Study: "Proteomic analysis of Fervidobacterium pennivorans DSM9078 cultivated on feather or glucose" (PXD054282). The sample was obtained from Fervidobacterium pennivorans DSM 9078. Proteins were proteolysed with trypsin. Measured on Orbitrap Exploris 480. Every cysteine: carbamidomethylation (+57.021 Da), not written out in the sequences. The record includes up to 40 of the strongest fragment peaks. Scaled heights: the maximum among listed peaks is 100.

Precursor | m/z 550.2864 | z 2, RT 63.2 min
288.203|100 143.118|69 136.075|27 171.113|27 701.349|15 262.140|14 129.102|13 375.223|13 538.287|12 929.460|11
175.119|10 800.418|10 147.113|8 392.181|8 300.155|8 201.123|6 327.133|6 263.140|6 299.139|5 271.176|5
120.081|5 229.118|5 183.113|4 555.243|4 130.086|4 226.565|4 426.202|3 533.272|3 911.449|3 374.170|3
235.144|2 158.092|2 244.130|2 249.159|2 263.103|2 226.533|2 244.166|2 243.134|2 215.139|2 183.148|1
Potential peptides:
- GLEVYYLDK 99%
Modifications: none; Theoretical neutral mass: 1098.5597 Da; Precursor mass error: -1.3 ppm; Share of listed intensity explained: 67%; Bond coverage: 7 of 8; Measured neutral mass: 1098.558 Da
Annotated peaks: 143.118 a2 | 136.075 immonium Y | 171.113 b2 | 701.349 y5 | 262.140 y2 | 129.102 y1-H2O | 375.223 y3 | 538.287 y4 | 929.460 y7 | 800.418 y6 | 147.113 y1 | 392.181 EVY internal | 300.155 b3 | 201.123 EV-CO internal | 327.133 YY internal | 263.140 VY internal | 299.139 YY-CO internal | 229.118 EV internal | 555.243 EVYY internal | 130.086 y1-NH3 | 426.202 VYY internal | 911.449 y7-H2O | 374.170 EVY-H2O internal | 235.144 VY-CO internal | 244.130 y2-H2O | 243.134 LE internal | 215.139 LE-CO internal